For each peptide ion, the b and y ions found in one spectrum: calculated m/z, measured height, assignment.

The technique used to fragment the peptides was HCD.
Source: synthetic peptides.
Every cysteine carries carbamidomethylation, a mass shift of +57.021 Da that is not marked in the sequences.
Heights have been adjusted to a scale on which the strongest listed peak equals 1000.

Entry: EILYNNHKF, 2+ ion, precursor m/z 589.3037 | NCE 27
  166.0863/120 = y1+
  243.1339/490 = b2+
  294.1812/120 = y2+
  356.2180/130 = b3+
  411.6983/170 = y6++
  431.2401/80 = y3+
  468.2403/550 = y7++
  506.7642/70 = b8++
  524.7823/140 = y8++
  545.2831/70 = y4+
  659.3260/360 = y5+
  822.3893/800 = y6+
  884.4261/50 = b7+
  935.4734/1000 = y7+

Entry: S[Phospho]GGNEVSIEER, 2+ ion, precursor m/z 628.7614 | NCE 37
  175.1190/250 = y1+
  225.0271/50 = b2+
  282.0486/20 = b3+
  304.1616/280 = y2+
  433.2041/190 = y3+
  525.1341/30 = b5+
  546.2882/160 = y4+
  633.3203/1000 = y5+
  732.3887/510 = y6+
  861.4312/200 = y7+
  975.4742/390 = y8+
  1032.4956/20 = y9+
  1089.5171/30 = y10+

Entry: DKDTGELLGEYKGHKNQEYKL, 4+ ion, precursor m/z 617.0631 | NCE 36
  132.1019/220 = y1+
  244.1292/250 = b2+
  260.1969/520 = y2+
  323.6376/80 = b6++
  359.1561/300 = b3+
  380.1796/30 = b7++
  423.2602/220 = y3+
  460.2038/110 = b4+
  461.7533/50 = y7++
  465.2324/20 = b9++
  469.9175/70 = y11+++
  517.2253/160 = b5+
  530.2827/20 = y8++
  531.9388/100 = y13+++
  552.3028/70 = y4+
  558.7935/90 = y9++
  569.6335/90 = y14+++
  607.3282/30 = y15+++
  622.8409/110 = y10++
  646.2679/760 = b6+
  680.3614/50 = y5+
  681.6641/20 = b18+++
  703.8436/40 = b13++
  704.3726/260 = y11++
  736.0186/20 = b19+++
  759.3519/660 = b7+
  768.8939/70 = y12++
  772.3730/30 = b14++
  794.4043/160 = y6+
  797.4046/1000 = y13++
  836.4205/50 = b15++
  853.9467/360 = y14++
  872.4360/30 = b8+
  910.4887/130 = y15++
  922.4993/60 = y7+
  929.4575/40 = b9+
  1003.5208/70 = y17++
  1058.5000/20 = b10+
  1059.5582/60 = y8+
  1116.5796/130 = y9+
  1244.6746/30 = y10+